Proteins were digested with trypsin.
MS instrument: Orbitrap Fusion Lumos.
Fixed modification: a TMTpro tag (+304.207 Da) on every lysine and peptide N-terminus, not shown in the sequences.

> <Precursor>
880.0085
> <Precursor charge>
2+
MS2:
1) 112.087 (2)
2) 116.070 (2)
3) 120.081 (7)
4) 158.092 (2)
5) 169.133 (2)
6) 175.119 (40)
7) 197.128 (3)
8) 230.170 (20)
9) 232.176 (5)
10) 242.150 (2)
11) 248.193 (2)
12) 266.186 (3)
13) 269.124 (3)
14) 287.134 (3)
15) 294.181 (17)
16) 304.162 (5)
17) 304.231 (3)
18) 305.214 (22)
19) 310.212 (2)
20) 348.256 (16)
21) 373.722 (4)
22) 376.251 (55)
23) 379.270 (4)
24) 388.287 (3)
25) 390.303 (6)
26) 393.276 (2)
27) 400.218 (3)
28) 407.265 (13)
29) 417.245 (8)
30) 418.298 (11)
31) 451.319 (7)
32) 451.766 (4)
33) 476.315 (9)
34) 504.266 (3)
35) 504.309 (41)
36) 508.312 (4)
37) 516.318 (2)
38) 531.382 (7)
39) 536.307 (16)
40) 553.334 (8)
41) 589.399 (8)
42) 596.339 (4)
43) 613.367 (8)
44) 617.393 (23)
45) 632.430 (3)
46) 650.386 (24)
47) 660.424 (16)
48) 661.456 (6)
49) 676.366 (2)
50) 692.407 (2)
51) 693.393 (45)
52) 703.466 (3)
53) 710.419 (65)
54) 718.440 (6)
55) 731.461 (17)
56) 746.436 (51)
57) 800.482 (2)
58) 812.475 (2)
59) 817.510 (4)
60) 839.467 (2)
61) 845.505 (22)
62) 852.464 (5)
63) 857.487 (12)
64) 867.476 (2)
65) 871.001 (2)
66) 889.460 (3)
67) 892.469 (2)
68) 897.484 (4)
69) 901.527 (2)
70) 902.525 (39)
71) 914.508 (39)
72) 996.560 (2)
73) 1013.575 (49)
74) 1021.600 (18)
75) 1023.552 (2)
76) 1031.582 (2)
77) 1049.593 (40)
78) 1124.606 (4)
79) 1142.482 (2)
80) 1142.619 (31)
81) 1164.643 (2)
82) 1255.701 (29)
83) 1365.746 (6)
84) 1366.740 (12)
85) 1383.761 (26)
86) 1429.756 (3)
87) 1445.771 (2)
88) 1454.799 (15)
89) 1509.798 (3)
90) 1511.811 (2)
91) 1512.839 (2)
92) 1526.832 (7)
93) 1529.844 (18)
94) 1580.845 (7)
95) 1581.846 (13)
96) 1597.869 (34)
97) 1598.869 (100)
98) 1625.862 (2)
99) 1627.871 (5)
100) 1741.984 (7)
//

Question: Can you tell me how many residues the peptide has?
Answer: Residue count: 13.

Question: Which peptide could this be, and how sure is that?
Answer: AQLEVGFPPVLER (prob. 99%)

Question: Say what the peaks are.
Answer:
m/z 175.12: y1
m/z 304.16: y2
m/z 417.25: y3
m/z 516.32: y4
m/z 613.37: y5
m/z 710.42: y6
m/z 857.49: y7
m/z 914.51: y8
m/z 1013.58: y9
m/z 1142.62: y10
m/z 1255.70: y11
m/z 1383.76: y12
m/z 376.25: b1
m/z 504.31: b2
m/z 617.39: b3
m/z 746.44: b4
m/z 845.51: b5
m/z 902.53: b6
m/z 1049.59: b7
m/z 158.09: y1-NH3
m/z 287.13: y2-NH3
m/z 400.22: y3-NH3
m/z 596.34: y5-NH3
m/z 692.41: y6-H2O
m/z 693.39: y6-NH3
m/z 897.48: y8-NH3
m/z 1124.61: y10-H2O
m/z 1365.75: y12-H2O
m/z 1366.74: y12-NH3
m/z 1031.58: b7-H2O
m/z 348.26: a1
m/z 476.32: a2
m/z 589.40: a3
m/z 718.44: a4
m/z 817.51: a5
m/z 1021.60: a7
m/z 871.00: parent-H2O(2+)
m/z 169.13: internal-PV-CO
m/z 197.13: internal-PV
m/z 242.15: internal-QL
m/z 294.18: internal-PPV
m/z 310.21: internal-PVL
m/z 407.27: internal-PPVL
m/z 536.31: internal-PPVLE
m/z 112.09: Imm-R-NH3
m/z 120.08: Imm-F
m/z 305.21: tag ion

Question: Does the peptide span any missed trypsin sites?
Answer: Zero missed sites.